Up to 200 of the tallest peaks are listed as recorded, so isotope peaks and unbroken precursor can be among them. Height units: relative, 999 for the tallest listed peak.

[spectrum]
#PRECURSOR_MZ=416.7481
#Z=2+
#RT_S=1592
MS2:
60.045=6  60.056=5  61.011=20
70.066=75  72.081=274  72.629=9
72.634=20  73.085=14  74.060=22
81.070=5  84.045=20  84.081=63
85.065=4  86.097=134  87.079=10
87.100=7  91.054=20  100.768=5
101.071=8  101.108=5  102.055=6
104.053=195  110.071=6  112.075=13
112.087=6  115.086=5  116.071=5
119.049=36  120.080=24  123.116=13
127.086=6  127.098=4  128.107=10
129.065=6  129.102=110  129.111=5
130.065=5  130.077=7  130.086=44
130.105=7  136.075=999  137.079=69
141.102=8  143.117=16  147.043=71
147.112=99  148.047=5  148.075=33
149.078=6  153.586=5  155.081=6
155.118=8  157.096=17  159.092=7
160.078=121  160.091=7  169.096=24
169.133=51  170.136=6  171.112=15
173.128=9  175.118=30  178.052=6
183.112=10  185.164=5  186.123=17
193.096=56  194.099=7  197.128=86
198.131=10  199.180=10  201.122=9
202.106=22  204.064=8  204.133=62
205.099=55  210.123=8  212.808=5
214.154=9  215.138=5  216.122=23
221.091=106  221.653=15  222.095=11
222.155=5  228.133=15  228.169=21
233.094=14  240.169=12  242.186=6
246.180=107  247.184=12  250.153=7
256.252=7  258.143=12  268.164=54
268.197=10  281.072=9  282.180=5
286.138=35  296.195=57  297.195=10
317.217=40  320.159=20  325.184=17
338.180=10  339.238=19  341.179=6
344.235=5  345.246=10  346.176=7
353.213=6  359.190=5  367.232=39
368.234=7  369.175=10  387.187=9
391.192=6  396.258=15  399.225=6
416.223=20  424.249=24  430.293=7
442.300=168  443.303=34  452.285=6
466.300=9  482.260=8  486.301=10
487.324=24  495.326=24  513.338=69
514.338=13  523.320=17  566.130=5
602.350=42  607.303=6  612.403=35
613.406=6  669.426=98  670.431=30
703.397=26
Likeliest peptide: YGVAPVVK
Estimated confidence: 99%
Mods: none | Chemical formula: C40H65N9O10 | Theoretical neutral mass: 831.4854 Da | Precursor error: -4.5 ppm | Share of listed intensity explained: 64% | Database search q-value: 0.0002 | Protein match: Putative Proteasome, alpha subunit (NITMOv2_0804, A0A0K2G8P9) | Observed mass: 831.482 Da
Ions assigned: 147.11 -> y1+, 246.18 -> y2+, 345.25 -> y3+, 442.30 -> y4+, 221.65 -> y4++, 513.34 -> y5+, 612.40 -> y6+, 669.43 -> y7+, 221.09 -> b2+, 320.16 -> b3+, 391.19 -> b4+, 129.10 -> y1-H2O+, 130.09 -> y1-NH3+, 228.17 -> y2-H2O+, 193.10 -> a2+, 141.10 -> int. AP-CO, 143.12 -> int. VA-CO, 157.10 -> int. GV, 169.10 -> int. AP, 169.13 -> int. PV-CO, 171.11 -> int. VA, 197.13 -> int. PV, 228.13 -> int. GVA, 268.16 -> int. VAP, 296.20 -> int. PVV, 325.18 -> int. GVAP, 367.23 -> int. VAPV, 70.07 -> P immonium, 72.08 -> V immonium, 84.08 -> K-NH3 immonium, 101.11 -> K immonium, 136.08 -> Y immonium, 73.09 -> V immonium isotope, 137.08 -> Y immonium isotope, 170.14 -> int. PV-CO isotope, 194.10 -> a2+ isotope, 198.13 -> int. PV isotope, 222.10 -> b2+ isotope, 222.16 -> y4++ isotope, 247.18 -> y2+ isotope, 368.23 -> int. VAPV isotope, 443.30 -> y4+ isotope, 514.34 -> y5+ isotope, 613.41 -> y6+ isotope, 670.43 -> y7+ isotope

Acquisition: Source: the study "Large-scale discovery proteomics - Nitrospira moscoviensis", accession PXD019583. This sample is of Nitrospira moscoviensis origin. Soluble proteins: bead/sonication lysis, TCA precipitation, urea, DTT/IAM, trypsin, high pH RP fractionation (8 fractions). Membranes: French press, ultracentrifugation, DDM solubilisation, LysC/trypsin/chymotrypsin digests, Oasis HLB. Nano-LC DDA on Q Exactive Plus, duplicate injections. Sample details: run type: fraction series; strain: M-1; genome: NZ_CP011801.1; material: cells; medium: NOB mineral salts medium with nitrite; setting: membrane bioreactor, steady state; extract: soluble protein fraction, high pH reversed-phase fractionated; fraction: high pH fraction 3. The protease used was trypsin.